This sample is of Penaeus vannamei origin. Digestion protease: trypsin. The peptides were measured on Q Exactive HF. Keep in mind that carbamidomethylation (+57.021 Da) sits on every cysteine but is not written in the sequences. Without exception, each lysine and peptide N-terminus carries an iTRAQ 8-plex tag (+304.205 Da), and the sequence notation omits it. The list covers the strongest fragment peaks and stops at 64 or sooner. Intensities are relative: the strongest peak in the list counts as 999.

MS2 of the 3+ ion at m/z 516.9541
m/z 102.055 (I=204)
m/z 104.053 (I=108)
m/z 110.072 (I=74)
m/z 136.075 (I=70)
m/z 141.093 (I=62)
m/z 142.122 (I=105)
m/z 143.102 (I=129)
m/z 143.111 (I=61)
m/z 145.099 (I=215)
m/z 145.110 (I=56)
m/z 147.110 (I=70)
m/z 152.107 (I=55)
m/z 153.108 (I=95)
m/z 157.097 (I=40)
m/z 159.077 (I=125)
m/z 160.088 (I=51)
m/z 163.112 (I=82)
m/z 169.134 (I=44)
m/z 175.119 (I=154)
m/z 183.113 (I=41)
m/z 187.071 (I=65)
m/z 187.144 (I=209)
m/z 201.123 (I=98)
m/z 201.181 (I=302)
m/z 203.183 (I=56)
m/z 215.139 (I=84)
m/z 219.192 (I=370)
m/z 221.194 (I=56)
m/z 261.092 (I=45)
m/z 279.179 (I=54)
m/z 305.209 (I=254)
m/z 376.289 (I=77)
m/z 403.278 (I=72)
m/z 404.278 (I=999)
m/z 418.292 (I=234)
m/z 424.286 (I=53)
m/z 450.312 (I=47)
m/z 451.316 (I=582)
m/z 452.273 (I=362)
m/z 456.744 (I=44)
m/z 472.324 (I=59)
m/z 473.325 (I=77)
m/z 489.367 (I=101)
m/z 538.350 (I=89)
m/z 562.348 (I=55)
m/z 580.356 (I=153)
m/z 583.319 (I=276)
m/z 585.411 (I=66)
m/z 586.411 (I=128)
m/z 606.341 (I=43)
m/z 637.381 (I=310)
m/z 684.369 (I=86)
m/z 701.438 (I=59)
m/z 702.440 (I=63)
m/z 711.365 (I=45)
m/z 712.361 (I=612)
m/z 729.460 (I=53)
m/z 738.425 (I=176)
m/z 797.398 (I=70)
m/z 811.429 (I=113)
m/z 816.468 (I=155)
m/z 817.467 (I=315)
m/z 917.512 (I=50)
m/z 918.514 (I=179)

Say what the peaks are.
102.055 [Imm-E], 104.053 [Imm-M], 305.209 [cleaved tag], 424.286 [a1], 451.316 [y1], 562.348 [y2-H2O], 580.356 [y2], 583.319 [b2], 637.381 [y3], 684.369 [a3], 712.361 [b3], 738.425 [y4], 811.429 [b4]

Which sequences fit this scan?
* FMEVTGEK (99%)

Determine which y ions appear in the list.
y1, y2, y3 and y4.

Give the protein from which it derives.
Putative beta-tubulin (C7M84_019241, A0A423SFE4), residues 755 to 762.

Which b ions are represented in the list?
b2, b3 and b4.

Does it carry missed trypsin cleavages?
No.